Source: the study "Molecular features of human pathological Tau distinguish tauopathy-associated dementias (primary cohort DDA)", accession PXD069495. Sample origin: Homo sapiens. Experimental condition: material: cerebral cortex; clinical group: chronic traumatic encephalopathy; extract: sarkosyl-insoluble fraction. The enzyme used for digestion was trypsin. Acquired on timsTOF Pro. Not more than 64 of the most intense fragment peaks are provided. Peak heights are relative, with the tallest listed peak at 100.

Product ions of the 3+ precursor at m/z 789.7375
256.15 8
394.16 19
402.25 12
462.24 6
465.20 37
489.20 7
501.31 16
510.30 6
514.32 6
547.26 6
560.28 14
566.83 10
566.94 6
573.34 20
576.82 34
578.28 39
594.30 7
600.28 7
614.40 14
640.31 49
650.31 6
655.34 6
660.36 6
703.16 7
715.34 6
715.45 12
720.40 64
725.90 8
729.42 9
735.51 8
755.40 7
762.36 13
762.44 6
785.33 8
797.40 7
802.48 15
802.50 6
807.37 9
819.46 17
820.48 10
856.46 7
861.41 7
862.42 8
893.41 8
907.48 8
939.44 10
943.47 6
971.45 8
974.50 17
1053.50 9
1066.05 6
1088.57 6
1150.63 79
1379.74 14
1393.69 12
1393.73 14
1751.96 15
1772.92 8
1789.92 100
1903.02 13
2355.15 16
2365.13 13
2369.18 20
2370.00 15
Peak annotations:
573.34 → y5
720.40 → y6 +F
819.46 → y7 +V
1150.63 → y10 +PSF
1393.73 → y12 +NE
1789.92 → y15 +PWL
1903.02 → y16 +I
394.16 → b3 +TEY
465.20 → b4 +A
578.28 → b5 +I
861.41 → b7 +PW
974.50 → b8 +L
1772.92 → y15-NH3
560.28 → b5-H2O
640.31 → internal PWLNE
Top hit: TEYAIPWLNEPSFVFADVIR
Match confidence: good
Other candidates: none close
PTMs: none | Molecular formula: C113H163N25O31 | Precursor error: -1.7 ppm | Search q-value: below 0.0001 | Measured neutral mass: 2366.191 Da | Order not shown by the fragments: T1-Y3, P6-W7, N9-E10, P11-F13, A16-R20